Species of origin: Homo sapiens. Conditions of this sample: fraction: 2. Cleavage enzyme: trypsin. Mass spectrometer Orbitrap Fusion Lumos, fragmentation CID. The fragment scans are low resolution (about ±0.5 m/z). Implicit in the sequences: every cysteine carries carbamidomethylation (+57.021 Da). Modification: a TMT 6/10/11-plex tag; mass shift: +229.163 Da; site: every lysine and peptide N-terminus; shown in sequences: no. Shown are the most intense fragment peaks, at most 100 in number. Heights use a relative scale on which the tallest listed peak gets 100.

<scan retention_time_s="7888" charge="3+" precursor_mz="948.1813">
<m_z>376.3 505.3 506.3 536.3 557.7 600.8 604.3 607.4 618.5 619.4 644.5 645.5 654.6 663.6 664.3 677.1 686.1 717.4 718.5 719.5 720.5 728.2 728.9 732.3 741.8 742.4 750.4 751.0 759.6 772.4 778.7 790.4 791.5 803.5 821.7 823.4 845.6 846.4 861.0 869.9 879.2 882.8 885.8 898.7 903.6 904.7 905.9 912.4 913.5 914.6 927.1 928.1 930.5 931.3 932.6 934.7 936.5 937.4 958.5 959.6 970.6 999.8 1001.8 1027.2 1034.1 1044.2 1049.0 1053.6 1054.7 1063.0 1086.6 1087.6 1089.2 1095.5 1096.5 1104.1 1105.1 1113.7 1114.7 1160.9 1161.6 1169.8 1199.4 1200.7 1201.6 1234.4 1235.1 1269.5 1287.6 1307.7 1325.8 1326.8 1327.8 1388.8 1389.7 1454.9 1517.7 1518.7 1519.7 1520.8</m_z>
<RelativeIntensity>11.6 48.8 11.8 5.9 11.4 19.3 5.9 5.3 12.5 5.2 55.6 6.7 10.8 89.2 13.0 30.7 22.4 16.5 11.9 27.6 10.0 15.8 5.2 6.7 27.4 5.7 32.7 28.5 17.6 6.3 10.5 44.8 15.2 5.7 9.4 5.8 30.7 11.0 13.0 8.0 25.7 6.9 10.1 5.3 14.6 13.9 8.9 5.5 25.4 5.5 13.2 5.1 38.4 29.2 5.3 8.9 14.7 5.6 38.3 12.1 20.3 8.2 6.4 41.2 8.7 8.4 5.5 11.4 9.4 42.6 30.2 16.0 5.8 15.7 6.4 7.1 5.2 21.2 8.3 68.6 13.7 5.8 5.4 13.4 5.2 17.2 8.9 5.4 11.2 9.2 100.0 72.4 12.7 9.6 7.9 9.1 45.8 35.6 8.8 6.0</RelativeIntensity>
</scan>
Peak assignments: {"376.3": "y1 +K", "505.3": "y2 +E", "618.5": "y3 +L", "719.5": "y4 +T", "790.4": "y5 +A", "903.6": "y6 +L", "1113.7": "y8 +PL", "1325.8": "y10 +PD", "663.6": "y10 2+", "1454.9": "y11 +E", "728.2": "y11 2+", "778.7": "y12 2+ +T", "879.2": "y14 2+ +NS", "999.8": "y16 2+ +IQ", "604.3": "b3 +DQM", "717.4": "b4 +L", "845.6": "b5 +Q", "958.5": "b6 +I", "1086.6": "b7 +Q", "1200.7": "b8 +N", "1287.6": "b9 +S", "644.5": "b9 2+", "1388.8": "b10 +T", "1517.7": "b11 +E", "759.6": "b11 2+", "970.6": "b15 2+", "1027.2": "b16 2+ +L", "1063.0": "b17 2+ +A", "1169.8": "b19 2+ +TL", "1234.4": "b20 2+ +E", "1307.7": "y10-H2O", "654.6": "y10-H2O 2+", "686.1": "b10-H2O 2+", "750.4": "b11-H2O 2+", "1053.6": "b17-H2O 2+", "1104.1": "b18-H2O 2+", "1160.9": "b19-H2O 2+", "930.5": "a6", "506.3": "y2 isotope", "619.4": "y3 isotope", "720.5": "y4 isotope", "791.5": "y5 isotope", "846.4": "b5 isotope", "959.6": "b6 isotope", "1087.6": "b7 isotope", "1114.7": "y8 isotope", "1201.6": "b8 isotope", "1326.8": "y10 isotope", "1389.7": "b10 isotope", "1518.7": "b11 isotope"}
Potential peptides:
1. DQMLQIQNSTEPDPLLATLEK (high)
PTMs: only the fixed ones | Calculated mass: 2841.5200 Da | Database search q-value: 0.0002 | Source protein: Serine/threonine-protein phosphatase 6 regulatory subunit 3 (PPP6R3, Q5H9R7) | Protein positions: 224-244 | Protein's organism: Homo sapiens | Order not shown by the fragments: D1-M3, P12-D13, P14-L15